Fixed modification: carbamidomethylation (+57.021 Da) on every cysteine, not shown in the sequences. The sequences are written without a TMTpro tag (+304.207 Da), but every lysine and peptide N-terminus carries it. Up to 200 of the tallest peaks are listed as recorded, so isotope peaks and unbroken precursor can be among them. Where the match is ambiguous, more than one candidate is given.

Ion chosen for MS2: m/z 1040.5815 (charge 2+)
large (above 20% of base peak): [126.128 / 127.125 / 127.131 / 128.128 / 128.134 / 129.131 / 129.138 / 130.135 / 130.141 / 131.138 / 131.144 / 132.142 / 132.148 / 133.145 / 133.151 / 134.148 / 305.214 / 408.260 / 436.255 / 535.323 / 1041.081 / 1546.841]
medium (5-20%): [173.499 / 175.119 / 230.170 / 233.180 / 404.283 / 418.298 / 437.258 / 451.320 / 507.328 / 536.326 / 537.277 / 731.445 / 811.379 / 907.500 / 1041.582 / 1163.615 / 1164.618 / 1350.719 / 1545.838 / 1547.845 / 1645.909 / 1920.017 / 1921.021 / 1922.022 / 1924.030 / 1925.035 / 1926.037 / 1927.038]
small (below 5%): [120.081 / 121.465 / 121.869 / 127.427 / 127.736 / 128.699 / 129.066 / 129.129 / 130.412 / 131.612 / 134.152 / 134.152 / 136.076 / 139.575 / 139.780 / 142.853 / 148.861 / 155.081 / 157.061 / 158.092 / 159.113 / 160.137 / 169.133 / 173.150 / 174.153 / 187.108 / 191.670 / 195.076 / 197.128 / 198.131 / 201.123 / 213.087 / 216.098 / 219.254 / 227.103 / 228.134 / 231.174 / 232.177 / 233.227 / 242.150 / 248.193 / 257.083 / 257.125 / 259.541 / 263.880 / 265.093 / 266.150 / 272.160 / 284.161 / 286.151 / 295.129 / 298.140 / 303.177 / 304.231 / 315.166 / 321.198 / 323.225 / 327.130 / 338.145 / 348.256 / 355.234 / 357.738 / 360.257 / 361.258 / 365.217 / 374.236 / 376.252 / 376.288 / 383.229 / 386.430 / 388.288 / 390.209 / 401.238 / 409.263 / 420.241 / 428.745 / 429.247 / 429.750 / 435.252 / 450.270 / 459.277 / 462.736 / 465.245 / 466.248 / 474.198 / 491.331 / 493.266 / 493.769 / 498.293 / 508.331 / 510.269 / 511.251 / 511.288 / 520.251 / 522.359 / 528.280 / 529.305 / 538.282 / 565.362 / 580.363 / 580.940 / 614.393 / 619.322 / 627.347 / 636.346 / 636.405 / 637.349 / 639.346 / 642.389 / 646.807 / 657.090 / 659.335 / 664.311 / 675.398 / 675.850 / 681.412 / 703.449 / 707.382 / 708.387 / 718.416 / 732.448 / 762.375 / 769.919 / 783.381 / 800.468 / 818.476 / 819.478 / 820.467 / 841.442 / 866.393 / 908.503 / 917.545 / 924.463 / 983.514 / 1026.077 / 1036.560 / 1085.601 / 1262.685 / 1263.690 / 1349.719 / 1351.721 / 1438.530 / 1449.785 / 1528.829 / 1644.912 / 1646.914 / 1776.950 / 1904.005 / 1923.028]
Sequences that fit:
- MVPVSVQQSLAVFSQR | confident
Molecular formula: C86[13C]7H155N23[15N]2O26S | Monoisotopic mass: 2079.1471 Da | Matched intensity: 68% | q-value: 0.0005 | Protein: Programmed cell death 6-interacting protein (Pdcd6ip, Q9QZA2) | Organism: Rattus norvegicus | Observed mass: 2079.148 Da | Stretches of unproven order: P3-V4
Assigned peaks: Imm-F (120.081), reporter (126.128), reporter (127.125), reporter (127.131), reporter (128.128), reporter (128.134), reporter (129.129), reporter (129.131), reporter (129.138), reporter (130.135), reporter (130.141), reporter (131.138), reporter (131.144), reporter (132.142), reporter (132.148), reporter (133.145), reporter (133.151), reporter (134.148), reporter (134.152), reporter (134.152), y1-NH3 (158.092), VS-CO internal (159.113), VP-CO internal (169.133), y1 (175.119), VS internal (187.108), VP internal (197.128), VP internal M+1 (198.131), SL internal (201.123), QS internal (216.098), VQ internal (228.134), QQ internal (257.125), PVS-H2O internal (266.150), SLA internal (272.160), PVS internal (284.161), y2-NH3 (286.151), y2 (303.177), tag ion (305.214), SVQ internal (315.166), VPVS internal (383.229), y3 (390.209), a1 (408.260), a1 M+1 (409.263), b1 (436.255), b1 M+1 (437.258), a2 (507.328), a2 M+1 (508.331), PVSVQ internal (511.288), y4-NH3 (520.251), b2 (535.323), b2 M+1 (536.326), y4 (537.277), y4 M+1 (538.282), y5-NH3 (619.322), y5 (636.346), y5 M+1 (637.349), PVSVQQ internal (639.346), a4 (703.449), y6 (707.382), b4 (731.445), b4 M+1 (732.448), b5-H2O (800.468), b5 (818.476), b5 M+1 (819.478), y7 (820.467), y8 (907.500), y8 M+1 (908.503), b6 (917.545), y10 (1163.615), y10 M+1 (1164.618), y11 (1262.685), y11 M+1 (1263.690), y12 (1349.719), y14 (1545.838), y15 (1644.912)

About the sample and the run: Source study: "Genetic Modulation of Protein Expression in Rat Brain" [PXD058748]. This one is from Rattus norvegicus. Sample conditions: material: whole brain. The protease used was trypsin. Measured on Orbitrap Fusion (HCD).